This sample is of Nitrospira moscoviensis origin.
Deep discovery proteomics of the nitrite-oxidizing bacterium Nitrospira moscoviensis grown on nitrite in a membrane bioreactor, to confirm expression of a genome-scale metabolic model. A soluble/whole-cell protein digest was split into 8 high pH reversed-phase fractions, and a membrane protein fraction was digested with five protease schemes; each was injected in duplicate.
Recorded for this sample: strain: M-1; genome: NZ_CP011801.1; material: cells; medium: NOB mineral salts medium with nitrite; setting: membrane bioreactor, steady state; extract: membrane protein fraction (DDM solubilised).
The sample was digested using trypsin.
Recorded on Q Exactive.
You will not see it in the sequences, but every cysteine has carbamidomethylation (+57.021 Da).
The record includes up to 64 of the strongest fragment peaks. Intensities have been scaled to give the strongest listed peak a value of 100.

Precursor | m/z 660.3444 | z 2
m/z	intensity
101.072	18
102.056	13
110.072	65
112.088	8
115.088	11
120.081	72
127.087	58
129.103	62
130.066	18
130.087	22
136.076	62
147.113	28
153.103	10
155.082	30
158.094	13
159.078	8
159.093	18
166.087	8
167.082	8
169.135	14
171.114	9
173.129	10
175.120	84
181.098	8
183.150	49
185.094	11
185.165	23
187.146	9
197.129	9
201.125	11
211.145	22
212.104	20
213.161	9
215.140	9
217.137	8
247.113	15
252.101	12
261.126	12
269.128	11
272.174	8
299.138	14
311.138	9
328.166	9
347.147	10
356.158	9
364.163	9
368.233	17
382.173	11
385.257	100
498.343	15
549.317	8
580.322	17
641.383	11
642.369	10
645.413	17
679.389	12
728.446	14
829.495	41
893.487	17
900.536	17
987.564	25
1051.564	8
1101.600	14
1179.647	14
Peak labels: y3 (385.257); y1 (175.120); immonium F (120.081); a2 (127.087); y7-CH4SO (829.495); b2 (155.082); y9-CH4SO (987.564); y3-NH3 (368.233); y5 (645.413); y8-CH4SO (900.536); y7 (893.487); y4 (498.343); y6-CH4SO (728.446); PNS internal (299.138); y1-NH3 (158.094); b3-NH3 (252.101); b3 (269.128); a4 (328.166); b4 (356.158); immonium R-NH3 (112.088); y9 (1051.564)
Peptide call: GPNSATM[Oxidation]FIPLR
Confidence in the match: 99%
Lower-ranked matches: none in contention
PTMs: oxidation on M7 | Molecular formula: C58H94N16O17S | Theoretical neutral mass: 1318.6704 Da | Bond coverage: 8 of 11 | Protein: Multidrug efflux system protein (NITMOv2_0025, A0A0K2G6J6) | Species: Nitrospira moscoviensis | Neutral mass: 1318.674 Da | Residues whose order the peaks leave open: G1-P2, T6-M7, P10-L11